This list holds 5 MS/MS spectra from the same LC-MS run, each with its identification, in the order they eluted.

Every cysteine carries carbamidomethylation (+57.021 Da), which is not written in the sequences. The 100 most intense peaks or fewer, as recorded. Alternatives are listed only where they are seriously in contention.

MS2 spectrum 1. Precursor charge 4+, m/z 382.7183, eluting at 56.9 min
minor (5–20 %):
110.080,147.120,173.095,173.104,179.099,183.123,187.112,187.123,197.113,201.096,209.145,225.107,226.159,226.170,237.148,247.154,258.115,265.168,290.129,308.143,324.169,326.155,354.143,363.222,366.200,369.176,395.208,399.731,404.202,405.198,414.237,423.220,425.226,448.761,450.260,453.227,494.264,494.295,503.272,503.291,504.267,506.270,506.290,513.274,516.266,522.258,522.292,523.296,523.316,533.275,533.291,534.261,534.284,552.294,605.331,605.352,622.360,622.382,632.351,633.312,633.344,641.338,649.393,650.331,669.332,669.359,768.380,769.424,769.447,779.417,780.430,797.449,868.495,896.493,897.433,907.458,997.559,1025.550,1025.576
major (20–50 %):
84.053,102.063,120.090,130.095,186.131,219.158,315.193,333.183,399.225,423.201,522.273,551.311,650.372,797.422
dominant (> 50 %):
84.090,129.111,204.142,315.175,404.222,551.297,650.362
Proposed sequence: KPTSHVFVEVAEGK (prob. 0.99)
Fragment matches:
- y3, 333.18
- y4, 404.22
- y5, 503.29
- y7^2+, 366.20
- b2, 226.16
- b4, 414.24
- b5, 551.30
- b6, 650.36
- b7, 797.42
- b7^2+, 399.23
- b8, 896.49
- b8^2+, 448.76
- b9, 1025.55
- b9^2+, 513.27
- y2-17, 187.11
- b5-18, 533.29
- b5-17, 534.26
- b6-18, 632.35
- b6-17, 633.34
- b7-18, 779.42
- b9-18^2+, 504.27
- a9, 997.56
- internal SHV, 324.17
- internal PTSH, 423.20
- internal PTSHV, 522.27
- b7^2+ isotope, 399.73

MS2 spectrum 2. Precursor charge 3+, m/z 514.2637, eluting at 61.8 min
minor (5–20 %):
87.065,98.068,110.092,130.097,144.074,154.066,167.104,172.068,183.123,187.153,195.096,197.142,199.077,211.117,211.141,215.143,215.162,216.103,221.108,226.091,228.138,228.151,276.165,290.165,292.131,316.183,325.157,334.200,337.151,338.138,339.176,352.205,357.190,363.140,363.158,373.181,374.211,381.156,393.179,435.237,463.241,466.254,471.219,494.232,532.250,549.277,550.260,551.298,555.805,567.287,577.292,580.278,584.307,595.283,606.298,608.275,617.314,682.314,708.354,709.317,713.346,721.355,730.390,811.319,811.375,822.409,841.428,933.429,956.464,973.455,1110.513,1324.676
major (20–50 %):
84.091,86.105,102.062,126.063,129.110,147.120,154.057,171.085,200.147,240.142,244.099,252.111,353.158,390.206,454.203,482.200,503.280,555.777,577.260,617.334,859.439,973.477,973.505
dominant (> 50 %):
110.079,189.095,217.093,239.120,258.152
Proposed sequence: SEITHNELNLNEK (prob. 0.90)
Fragment matches:
- y4, 503.28
- y5, 617.33
- y7, 859.44
- y8, 973.51
- y9^2+, 555.78
- y10^2+, 606.30
- y11, 1324.68
- b6, 682.31
- y6-17^2+, 357.19
- y7-18, 841.43
- y8-17, 956.46
- b5-18, 550.26
- b8-17^2+, 454.20
- b10-18^2+, 567.29

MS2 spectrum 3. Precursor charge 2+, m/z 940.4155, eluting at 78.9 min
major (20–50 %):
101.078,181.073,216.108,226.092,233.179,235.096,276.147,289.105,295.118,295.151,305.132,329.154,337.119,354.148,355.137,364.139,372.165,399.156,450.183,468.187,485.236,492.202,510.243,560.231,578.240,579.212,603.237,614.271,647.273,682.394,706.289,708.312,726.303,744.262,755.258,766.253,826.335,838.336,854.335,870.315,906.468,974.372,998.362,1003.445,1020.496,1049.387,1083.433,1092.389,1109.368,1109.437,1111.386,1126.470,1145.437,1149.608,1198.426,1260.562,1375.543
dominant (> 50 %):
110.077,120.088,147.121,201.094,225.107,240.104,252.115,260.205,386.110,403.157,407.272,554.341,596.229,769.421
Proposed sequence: AEQNCQENHSQFFIK (prob. 0.90)
Fragment matches:
- y3, 407.27
- y4, 554.34
- y5, 682.39
- y6, 769.42
- y7, 906.47
- b3, 329.15
- b8, 974.37

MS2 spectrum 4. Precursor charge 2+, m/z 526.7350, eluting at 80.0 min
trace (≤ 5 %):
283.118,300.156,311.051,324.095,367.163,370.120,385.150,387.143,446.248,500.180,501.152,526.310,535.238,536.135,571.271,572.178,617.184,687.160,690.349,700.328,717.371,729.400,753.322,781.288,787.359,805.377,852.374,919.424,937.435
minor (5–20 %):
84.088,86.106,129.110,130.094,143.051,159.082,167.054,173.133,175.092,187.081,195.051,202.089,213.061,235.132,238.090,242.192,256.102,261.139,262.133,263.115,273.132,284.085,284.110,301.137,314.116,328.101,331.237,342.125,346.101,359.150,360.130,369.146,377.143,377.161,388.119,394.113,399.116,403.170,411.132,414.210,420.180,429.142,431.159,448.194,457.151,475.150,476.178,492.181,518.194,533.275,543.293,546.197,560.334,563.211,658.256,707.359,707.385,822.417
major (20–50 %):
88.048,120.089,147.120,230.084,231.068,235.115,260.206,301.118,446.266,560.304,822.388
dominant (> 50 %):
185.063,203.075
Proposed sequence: DDDFNDALK (prob. 0.90)
Fragment matches:
- y3, 331.24
- y4, 446.27
- y5, 560.30
- y6, 707.39
- y7, 822.39
- y8, 937.44
- b2, 231.07
- y6-17, 690.35
- y7-17, 805.38
- y8-18, 919.42
- b4-18, 475.15

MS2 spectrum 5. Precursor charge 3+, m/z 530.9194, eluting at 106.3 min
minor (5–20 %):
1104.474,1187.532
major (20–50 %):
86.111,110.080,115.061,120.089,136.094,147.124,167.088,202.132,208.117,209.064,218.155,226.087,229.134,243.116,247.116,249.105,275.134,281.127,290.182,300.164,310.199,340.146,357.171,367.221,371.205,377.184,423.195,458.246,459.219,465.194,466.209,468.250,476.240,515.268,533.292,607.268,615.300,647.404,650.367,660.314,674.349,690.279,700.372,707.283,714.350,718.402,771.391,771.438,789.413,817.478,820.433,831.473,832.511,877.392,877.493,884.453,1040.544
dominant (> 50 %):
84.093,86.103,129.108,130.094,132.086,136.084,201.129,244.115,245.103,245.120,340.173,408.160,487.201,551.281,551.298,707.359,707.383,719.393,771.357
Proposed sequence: NQPM[Oxidation]YGLGVM[Oxidation]TGYK (prob. 0.90)
Fragment matches:
- y4, 468.25
- y6, 714.35
- y7, 771.36
- y8, 884.45
- b4, 487.20
- b6, 707.28
- b8, 877.39
- y5-64, 551.28
- y7-18^2+, 377.18
- y10-64, 1040.54

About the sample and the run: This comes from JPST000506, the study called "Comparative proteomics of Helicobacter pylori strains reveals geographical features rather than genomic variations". Proteolytic enzyme: trypsin.